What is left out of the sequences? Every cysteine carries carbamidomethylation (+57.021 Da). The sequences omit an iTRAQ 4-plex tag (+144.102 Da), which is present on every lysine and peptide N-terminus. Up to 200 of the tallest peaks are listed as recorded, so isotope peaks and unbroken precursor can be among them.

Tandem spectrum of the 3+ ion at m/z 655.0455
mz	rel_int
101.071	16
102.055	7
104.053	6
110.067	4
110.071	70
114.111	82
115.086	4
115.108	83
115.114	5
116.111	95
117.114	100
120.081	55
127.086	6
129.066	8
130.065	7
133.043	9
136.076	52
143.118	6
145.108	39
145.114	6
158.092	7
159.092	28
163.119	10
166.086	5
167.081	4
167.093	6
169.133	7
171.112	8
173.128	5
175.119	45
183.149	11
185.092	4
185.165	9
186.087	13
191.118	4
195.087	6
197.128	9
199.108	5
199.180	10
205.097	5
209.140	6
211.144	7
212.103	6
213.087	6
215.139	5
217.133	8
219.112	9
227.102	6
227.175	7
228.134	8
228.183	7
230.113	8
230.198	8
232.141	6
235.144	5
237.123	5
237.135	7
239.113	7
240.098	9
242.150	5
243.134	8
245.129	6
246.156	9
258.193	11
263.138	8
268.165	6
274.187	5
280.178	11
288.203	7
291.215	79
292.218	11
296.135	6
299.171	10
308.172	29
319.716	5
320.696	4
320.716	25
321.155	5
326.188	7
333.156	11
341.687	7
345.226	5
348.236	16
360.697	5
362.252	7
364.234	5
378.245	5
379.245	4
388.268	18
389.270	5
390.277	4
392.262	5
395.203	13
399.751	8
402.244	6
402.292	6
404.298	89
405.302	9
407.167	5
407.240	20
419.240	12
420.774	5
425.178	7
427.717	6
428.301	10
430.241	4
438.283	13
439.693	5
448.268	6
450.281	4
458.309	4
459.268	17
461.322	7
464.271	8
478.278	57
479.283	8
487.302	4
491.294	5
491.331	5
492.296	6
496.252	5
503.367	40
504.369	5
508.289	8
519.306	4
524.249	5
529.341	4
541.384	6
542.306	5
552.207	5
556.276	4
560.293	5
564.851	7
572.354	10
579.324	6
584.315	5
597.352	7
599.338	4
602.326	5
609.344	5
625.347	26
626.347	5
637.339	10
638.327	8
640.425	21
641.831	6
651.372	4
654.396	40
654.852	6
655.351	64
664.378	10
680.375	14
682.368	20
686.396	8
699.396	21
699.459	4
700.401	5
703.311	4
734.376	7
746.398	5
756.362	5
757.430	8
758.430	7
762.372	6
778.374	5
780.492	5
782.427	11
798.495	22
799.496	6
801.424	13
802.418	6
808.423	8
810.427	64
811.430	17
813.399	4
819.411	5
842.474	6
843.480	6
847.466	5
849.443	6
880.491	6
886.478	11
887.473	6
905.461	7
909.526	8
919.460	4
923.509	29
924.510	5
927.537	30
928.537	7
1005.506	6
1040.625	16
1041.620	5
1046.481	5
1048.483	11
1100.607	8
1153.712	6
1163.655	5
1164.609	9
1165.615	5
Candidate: YVAFGQLIEGTHVLK
Assignment confidence: confident, 99%
PTMs: only the fixed ones
Calculated mass: 1962.1182 Da
Precursor error: -1.8 ppm
Share of listed intensity explained: 58%
Backbone bonds with an ion: 13 of 14
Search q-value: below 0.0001
From protein: Probable inactive peptidyl-prolyl cis-trans isomerase-like 6 (Ppil6, Q9D6D8)
Position in protein: 273-287
Organism: Mus musculus
Order not shown by the fragments: G10-T11
Explained peaks:
| m/z | ion |
|---|---|
| 101.071 | Imm-Q |
| 102.055 | Imm-E |
| 110.071 | Imm-H |
| 114.111 | tag reporter |
| 115.108 | tag reporter |
| 115.114 | tag reporter |
| 116.111 | tag reporter |
| 117.114 | tag reporter |
| 120.081 | Imm-F |
| 136.076 | Imm-Y |
| 143.118 | internal VA-28 |
| 145.108 | whole tag |
| 158.092 | internal GQ-28 |
| 171.112 | internal VA |
| 186.087 | internal GQ |
| 191.118 | internal AF-28 |
| 199.180 | internal LI-28 |
| 205.097 | internal FG |
| 209.140 | internal HV-28 |
| 215.139 | internal IE-28 |
| 219.112 | internal AF |
| 227.175 | internal LI |
| 237.135 | internal HV |
| 239.113 | internal TH |
| 242.150 | internal QL |
| 243.134 | internal IE |
| 274.187 | y1-17 |
| 280.178 | a1 |
| 291.215 | y1 |
| 292.218 | y1 M+1 |
| 296.135 | internal GTH |
| 299.171 | internal GQL |
| 308.172 | b1 |
| 320.716 | y4^2+ |
| 333.156 | internal FGQ |
| 395.203 | internal GTHV |
| 399.751 | y6^2+ |
| 404.298 | y2 |
| 405.302 | y2 M+1 |
| 407.240 | b2 |
| 425.178 | internal EGTH |
| 450.281 | a3 |
| 464.271 | y7^2+ |
| 478.278 | b3 |
| 479.283 | b3 M+1 |
| 503.367 | y3 |
| 504.369 | y3 M+1 |
| 597.352 | a4 |
| 625.347 | b4 |
| 626.347 | b4 M+1 |
| 640.425 | y4 |
| 682.368 | b5 |
| 782.427 | a6 |
| 798.495 | y6 |
| 799.496 | y6 M+1 |
| 810.427 | b6 |
| 811.430 | b6 M+1 |
| 909.526 | y7-18 |
| 923.509 | b7 |
| 924.510 | b7 M+1 |
| 927.537 | y7 |
| 928.537 | y7 M+1 |
| 1040.625 | y8 |
| 1041.620 | y8 M+1 |
| 1153.712 | y9 |

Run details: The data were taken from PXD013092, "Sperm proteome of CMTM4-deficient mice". Sample source (organism): Mus musculus. Sample details: material: sperm; itraq mix: Cmtm4 knockout and wild type. The protease used was trypsin. The mass spectrometer used for acquisition was Q Exactive.